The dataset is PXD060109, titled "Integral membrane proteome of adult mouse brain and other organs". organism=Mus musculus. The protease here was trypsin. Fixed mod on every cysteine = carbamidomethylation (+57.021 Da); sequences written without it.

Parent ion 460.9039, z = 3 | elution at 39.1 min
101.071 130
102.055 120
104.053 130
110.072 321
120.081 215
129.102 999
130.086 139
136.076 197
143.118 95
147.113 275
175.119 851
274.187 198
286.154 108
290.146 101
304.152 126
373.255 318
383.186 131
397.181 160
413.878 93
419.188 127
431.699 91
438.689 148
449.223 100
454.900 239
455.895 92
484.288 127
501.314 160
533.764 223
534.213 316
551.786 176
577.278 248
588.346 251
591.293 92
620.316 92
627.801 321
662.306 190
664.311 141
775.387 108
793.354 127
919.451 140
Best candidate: (fo)-IHRDGGESQVVR
Reliability: 90%
Formula: C56H93N21O20; Error: -0.5 ppm; Explained intensity: 45%; Bonds covered: 9 of 11; Organism: Mus musculus; Neutral mass: 1379.690 Da
Peak annotations: 101.071 -> immonium Q, 102.055 -> immonium E, 110.072 -> immonium H, 175.119 -> y1, 274.187 -> y2, 304.152 -> b5^2, 373.255 -> y3, 397.181 -> b7^2, 413.878 -> y11^3, 431.699 -> b8-18^2, 454.900 -> prec-18^3, 484.288 -> y4-17, 501.314 -> y4, 551.786 -> y10^2, 588.346 -> y5, 620.316 -> y11^2, 664.311 -> b6, 793.354 -> b7